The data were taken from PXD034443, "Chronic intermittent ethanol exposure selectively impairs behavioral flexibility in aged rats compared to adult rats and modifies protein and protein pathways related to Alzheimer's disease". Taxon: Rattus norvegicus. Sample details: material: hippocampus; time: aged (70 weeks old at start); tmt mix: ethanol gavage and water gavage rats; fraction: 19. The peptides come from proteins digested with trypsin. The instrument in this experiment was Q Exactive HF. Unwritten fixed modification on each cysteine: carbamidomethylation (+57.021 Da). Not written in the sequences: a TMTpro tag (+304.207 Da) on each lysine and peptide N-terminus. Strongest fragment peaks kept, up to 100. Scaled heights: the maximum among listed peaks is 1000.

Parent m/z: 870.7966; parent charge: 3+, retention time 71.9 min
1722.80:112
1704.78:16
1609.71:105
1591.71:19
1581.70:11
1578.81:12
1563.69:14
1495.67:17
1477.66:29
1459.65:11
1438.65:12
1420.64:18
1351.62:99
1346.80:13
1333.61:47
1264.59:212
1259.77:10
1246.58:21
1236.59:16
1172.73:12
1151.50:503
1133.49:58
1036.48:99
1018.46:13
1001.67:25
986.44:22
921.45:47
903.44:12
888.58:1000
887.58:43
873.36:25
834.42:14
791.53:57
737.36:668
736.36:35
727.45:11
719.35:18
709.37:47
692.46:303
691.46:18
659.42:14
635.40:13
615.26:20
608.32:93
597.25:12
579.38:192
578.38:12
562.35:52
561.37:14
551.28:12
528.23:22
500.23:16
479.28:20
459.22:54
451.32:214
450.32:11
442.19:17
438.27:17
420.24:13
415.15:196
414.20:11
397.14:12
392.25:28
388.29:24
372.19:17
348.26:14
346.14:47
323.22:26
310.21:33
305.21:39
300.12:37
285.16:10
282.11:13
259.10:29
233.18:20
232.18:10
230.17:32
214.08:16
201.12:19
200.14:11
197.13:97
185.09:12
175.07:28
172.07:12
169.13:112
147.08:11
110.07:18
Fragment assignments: y1 (451.32); y2 (579.38); y3 (692.46); y4 (791.53); y5 (888.58); y6 (1001.67); y8 (1172.73); y9 (1259.77); y10 (1346.80); b1 (392.25); b2 (479.28); b3 (608.32); b4 (737.36); b5 (834.42); b6 (921.45); b7 (1036.48); b8 (1151.50); b9 (1264.59); b10 (1351.62); b11 (1438.65); b12 (1495.67); b13 (1609.71); b14 (1722.80); y2-H2O (561.37); y2-NH3 (562.35); b4-H2O (719.35); b6-H2O (903.44); b7-H2O (1018.46); b8-H2O (1133.49); b9-H2O (1246.58); b10-H2O (1333.61); b11-H2O (1420.64); b12-H2O (1477.66); b13-H2O (1591.71); b14-H2O (1704.78); a4 (709.37); a9 (1236.59); internal SS-CO (147.08); internal PV-CO (169.13); internal GN (172.07); internal SS (175.07); internal PS (185.09); internal PV (197.13); internal IS (201.12); internal SGN (259.10); internal GNI (285.16); internal IPV (310.21); internal SSGN (346.14); internal SGNI (372.19); internal PSDD (415.15); internal PVLQ (438.27); internal PSDDI (528.23); internal PSDDIS (615.26); intact tag (305.21)
Peptide call: SSEEPSDDISSGNIPVLQK [very high]
Chemical formula: C99[13C]14H186N24[15N]4O41 | Share of listed intensity explained: 89% | Backbone bonds with an ion: 18 of 18 | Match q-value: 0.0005 | From protein: E3 ubiquitin-protein ligase MIB1 (Mib1, D3ZUV2) | Protein's organism: Rattus norvegicus | Order not fixed by the main ion series: none